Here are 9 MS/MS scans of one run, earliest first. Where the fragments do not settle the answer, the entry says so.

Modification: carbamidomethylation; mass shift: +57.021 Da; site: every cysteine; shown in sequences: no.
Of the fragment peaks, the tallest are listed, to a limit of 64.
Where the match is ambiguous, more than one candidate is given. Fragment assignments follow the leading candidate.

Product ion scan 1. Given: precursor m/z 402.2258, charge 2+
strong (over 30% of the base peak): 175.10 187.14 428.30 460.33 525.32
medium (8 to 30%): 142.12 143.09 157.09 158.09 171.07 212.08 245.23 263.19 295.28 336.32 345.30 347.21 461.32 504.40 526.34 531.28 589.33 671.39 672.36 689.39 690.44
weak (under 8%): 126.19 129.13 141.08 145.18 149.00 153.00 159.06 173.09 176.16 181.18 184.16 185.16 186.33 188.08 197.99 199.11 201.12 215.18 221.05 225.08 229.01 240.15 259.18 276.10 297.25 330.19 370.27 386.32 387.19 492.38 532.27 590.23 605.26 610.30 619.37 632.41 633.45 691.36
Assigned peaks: 175.10 y1+, 504.40 y4+, 171.07 b2+, 157.09 y1-H2O+, 387.19 y3-H2O+
Best hit: IGEVVMR
Chance of being right: 0.70
Runners-up: none of these (prob. 0.30)

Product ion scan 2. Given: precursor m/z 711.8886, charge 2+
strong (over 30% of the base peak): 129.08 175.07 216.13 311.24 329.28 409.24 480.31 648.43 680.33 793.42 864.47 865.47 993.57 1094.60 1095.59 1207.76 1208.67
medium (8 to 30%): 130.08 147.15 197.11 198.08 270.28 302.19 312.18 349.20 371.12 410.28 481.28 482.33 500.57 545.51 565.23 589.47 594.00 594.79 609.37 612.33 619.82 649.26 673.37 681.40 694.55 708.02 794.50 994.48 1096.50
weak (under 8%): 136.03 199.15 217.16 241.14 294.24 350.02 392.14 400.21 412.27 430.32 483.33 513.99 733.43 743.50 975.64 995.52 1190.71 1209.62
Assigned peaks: 175.07 y1+, 409.24 y3+, 480.31 y4+, 609.37 y5+, 680.33 y6+, 793.42 y7+, 864.47 y8+, 993.57 y9+, 1094.60 y10+, 1207.76 y11+, 216.13 b2+, 329.28 b3+, 430.32 b4+, 743.50 b7+, 294.24 y2-H2O+, 392.14 y3-NH3+, 975.64 y9-H2O+, 1190.71 y11-NH3+, 198.08 b2-H2O+, 311.24 b3-H2O+, 412.27 b4-H2O+, 612.33 b6-H2O+, 312.18 y2+ or b3-NH3+, 410.28 y3+ isotope, 481.28 y4+ isotope, 794.50 y7+ isotope, 865.47 y8+ isotope, 994.48 y9+ isotope, 1095.59 y10+ isotope
Best hit: SKLTEALAEAPHR
Chance of being right: 0.99
Modified residues: none
Backbone bonds with an ion: 10 of 12
Protein match: Propionyl-CoA carboxylase beta chain (MSMEG_4329, A0R0B6)
Residues: 453-465
Organism: Mycolicibacterium smegmatis
Order taken from the database: S1-K2, P11-H12

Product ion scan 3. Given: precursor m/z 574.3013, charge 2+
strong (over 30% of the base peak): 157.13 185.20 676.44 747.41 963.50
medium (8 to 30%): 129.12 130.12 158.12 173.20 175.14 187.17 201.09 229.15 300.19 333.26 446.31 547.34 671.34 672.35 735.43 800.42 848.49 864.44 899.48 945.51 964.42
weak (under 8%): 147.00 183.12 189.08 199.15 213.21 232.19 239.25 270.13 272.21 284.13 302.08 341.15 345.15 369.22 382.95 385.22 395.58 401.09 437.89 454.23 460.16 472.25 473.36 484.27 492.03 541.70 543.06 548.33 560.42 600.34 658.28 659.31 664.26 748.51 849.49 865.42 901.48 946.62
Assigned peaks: 175.14 y1+, 333.26 y3+, 446.31 y4+, 547.34 y5+, 676.44 y6+, 747.41 y7+, 848.49 y8+, 963.50 y9+, 185.20 b2+, 300.19 b3+, 401.09 b4+, 472.25 b5+, 658.28 y6-H2O+, 659.31 y6-NH3+, 454.23 b5-H2O+, 157.13 a2+, 272.21 a3+, 945.51 y9-H2O+ or a10+, 548.33 y5+ isotope, 748.51 y7+ isotope, 849.49 y8+ isotope, 964.42 y9+ isotope
Best hit: ALDTAETLGTR
Chance of being right: 0.99
Modified residues: none
Backbone bonds with an ion: 8 of 10
Protein match: Phosphoglycerate mutase (MSMEI_4467, I7GCI6)
Residues: 61-71
Organism: Mycolicibacterium smegmatis
Order taken from the database: A1-L2, G9-T10

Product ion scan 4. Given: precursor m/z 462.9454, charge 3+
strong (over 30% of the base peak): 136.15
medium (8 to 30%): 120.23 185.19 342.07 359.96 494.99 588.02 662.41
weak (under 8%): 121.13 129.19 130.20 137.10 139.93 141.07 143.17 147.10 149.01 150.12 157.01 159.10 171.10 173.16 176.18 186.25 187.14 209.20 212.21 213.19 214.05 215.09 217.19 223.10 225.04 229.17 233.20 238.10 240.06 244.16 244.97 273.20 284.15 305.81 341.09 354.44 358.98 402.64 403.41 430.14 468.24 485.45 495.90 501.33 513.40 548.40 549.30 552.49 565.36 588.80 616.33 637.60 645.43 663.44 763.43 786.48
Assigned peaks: 468.24 y4+, 565.36 y5+, 662.41 y6+, 494.99 y9++, 588.02 y11++, 637.60 y12++, 213.19 b2+, 284.15 b3+, 185.19 a2+, 663.44 y6+ isotope
Best hit: LVADGLRPPPPVR
Chance of being right: 0.99
Modified residues: none
Backbone bonds with an ion: 7 of 12
Protein match: Oxidoreductase, zinc-binding dehydrogenase family protein (MSMEG_0097, A0QNM5)
Residues: 283-295
Organism: Mycolicibacterium smegmatis
Order taken from the database: G5-R7, P10-R13

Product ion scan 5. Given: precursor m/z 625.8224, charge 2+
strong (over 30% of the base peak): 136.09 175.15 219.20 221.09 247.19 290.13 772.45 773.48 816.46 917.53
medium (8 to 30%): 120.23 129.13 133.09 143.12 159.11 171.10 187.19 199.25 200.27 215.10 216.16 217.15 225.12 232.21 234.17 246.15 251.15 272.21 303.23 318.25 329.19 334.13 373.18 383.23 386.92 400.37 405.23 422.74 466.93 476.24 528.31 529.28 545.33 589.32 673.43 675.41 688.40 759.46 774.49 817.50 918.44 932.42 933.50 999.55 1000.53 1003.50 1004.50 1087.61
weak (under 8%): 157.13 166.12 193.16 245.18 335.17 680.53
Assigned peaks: 175.15 y1+, 290.13 y2+, 405.23 y3+, 476.24 y4+, 589.32 y5+, 688.40 y6+, 759.46 y7+, 816.46 y8+, 917.53 y9+, 1087.61 y11+, 221.09 b2+, 334.13 b3+, 157.13 y1-H2O+, 272.21 y2-H2O+, 545.33 b6-H2O+, 193.16 a2+, 817.50 y8+ isotope, 918.44 y9+ isotope
Best hit: YGLTGAVIADDR
Chance of being right: 0.99
Modified residues: none
Backbone bonds with an ion: 11 of 11
Protein match: L-glutamate gamma-semialdehyde dehydrogenase (rocA, I7GET1)
Residues: 454-465
Organism: Mycolicibacterium smegmatis
Order taken from the database: none

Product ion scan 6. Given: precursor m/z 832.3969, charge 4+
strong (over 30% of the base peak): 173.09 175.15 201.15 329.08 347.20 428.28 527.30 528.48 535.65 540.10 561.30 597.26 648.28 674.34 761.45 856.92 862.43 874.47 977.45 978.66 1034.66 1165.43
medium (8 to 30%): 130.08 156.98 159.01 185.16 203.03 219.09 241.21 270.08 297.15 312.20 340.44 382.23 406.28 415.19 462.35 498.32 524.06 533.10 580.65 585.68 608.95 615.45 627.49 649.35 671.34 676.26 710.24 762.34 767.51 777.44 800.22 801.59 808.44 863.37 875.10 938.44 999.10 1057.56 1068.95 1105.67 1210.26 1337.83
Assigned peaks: 175.15 y1+, 347.20 y3+, 462.35 y4+, 561.30 y5+, 648.28 y6+, 761.45 y7+, 862.43 y8+, 977.45 y9+, 978.66 y17++, 203.03 b2+, 185.16 b2-H2O+, 159.01 Imm-W, 649.35 y6+ isotope, 762.34 y7+ isotope, 863.37 y8+ isotope
Best hit: TTAEEITALTQPNHPDDWTDLDTLSVDTAR
Chance of being right: 0.90
Modified residues: none
Backbone bonds with an ion: 10 of 29
Protein match: Transketolase (tkt, A0QWY0)
Residues: 2-31
Organism: Mycolicibacterium smegmatis
Order taken from the database: A3-N13, H14-L21, T28-A29

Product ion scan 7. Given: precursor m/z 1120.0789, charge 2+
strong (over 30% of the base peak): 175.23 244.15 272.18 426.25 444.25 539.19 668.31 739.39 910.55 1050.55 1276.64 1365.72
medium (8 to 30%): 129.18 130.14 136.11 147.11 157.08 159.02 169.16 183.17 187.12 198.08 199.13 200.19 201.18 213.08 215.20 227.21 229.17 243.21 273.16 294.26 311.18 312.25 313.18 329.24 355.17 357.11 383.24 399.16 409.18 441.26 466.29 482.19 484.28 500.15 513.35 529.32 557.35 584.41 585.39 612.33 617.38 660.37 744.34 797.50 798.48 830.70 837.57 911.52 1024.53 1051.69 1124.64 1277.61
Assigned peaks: 175.23 y1+, 739.39 y5+, 1050.55 y8+, 1365.72 y11+, 229.17 b2+, 444.25 b4+, 557.35 b5+, 157.08 y1-H2O+, 426.25 b4-H2O+, 744.34 b7-NH3+, 529.32 a5+, 159.02 Imm-W, 1051.69 y8+ isotope
Best hit: DLNTLFGITVDPVDWHIQR
Chance of being right: 0.90
Modified residues: none
Backbone bonds with an ion: 7 of 18
Protein match: Coproporphyrinogen III oxidase (hemY, I7FCD0)
Residues: 375-393
Organism: Mycolicibacterium smegmatis
Order taken from the database: D1-L2, N3-T4, F6-I8, T9-D11, P12-D14, W15-Q18

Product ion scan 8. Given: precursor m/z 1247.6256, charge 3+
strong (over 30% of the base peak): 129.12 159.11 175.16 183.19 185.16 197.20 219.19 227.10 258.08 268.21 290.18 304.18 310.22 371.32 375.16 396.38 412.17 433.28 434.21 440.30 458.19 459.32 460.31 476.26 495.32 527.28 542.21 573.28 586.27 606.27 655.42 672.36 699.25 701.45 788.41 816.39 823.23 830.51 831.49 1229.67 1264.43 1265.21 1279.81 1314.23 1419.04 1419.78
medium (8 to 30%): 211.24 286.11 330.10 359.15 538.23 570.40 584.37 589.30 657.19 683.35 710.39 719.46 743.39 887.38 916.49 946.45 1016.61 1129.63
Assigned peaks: 175.16 y1+, 304.18 y2+, 375.16 y3+, 589.30 y5+, 359.15 y6++, 830.51 y7+, 1016.61 y9+, 1129.63 y10+, 1264.43 y22++, 1419.04 y25++, 946.45 y25+++, 286.11 b3+, 433.28 b4+, 719.46 b8+, 887.38 b10-H2O+, 258.08 a3+, 831.49 y7+ isotope
Best hit: LTAM[+15.9949]ASGASVPIVNALSDEFHPCQVLADLQTLAER
Chance of being right: 0.90
Modified residues: oxidation on M4
Backbone bonds with an ion: 13 of 34
Protein match: Ornithine carbamoyltransferase (argF, A0QYS8)
Residues: 108-142
Organism: Mycolicibacterium smegmatis
Order taken from the database: L1-A3, A5-A8, S9-V10, P11-V13, N14-V25, A27-D28, T31-L32

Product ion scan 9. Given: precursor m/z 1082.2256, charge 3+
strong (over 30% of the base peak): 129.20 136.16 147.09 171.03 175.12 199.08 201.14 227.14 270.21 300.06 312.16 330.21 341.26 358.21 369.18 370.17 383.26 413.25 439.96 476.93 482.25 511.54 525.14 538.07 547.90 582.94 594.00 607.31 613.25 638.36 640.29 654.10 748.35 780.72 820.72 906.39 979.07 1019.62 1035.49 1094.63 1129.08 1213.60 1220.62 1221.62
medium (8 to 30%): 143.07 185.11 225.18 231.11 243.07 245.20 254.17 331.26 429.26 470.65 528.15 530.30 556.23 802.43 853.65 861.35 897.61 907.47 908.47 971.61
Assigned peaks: 147.09 y1+, 906.39 y8+, 1035.49 y9+, 1220.62 y11+, 171.03 b2+, 270.21 b3+, 369.18 b4+, 185.11 b4++, 482.25 b5+, 1094.63 b12+, 243.07 y2-NH3+, 143.07 a2+, 136.16 Imm-Y, 907.47 y8+ isotope
Best hit: AVVVIGADGNVVYSELVPEIGQEPDYEAALK
Chance of being right: 0.90
Modified residues: none
Backbone bonds with an ion: 9 of 30
Protein match: Thiol peroxidase (tpx, A0QXZ5)
Residues: 131-161
Organism: Mycolicibacterium smegmatis
Order taken from the database: A1-V2, G6-V12, Y13-I20, G21-Q22, P24-L30

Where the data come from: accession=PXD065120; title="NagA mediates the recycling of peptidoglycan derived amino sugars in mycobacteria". The analysed material came from Mycolicibacterium smegmatis. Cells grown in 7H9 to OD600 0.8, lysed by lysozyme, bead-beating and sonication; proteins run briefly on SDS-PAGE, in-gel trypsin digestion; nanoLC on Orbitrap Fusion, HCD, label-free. The sample: material: whole cells; medium: Middlebrook 7H9; time: mid-exponential phase (OD600 0.8); genotype: wild type. Digestion of the proteins employed trypsin. The instrument used was Orbitrap Fusion. Fragments were measured at unit resolution, so match them within 0.5 m/z.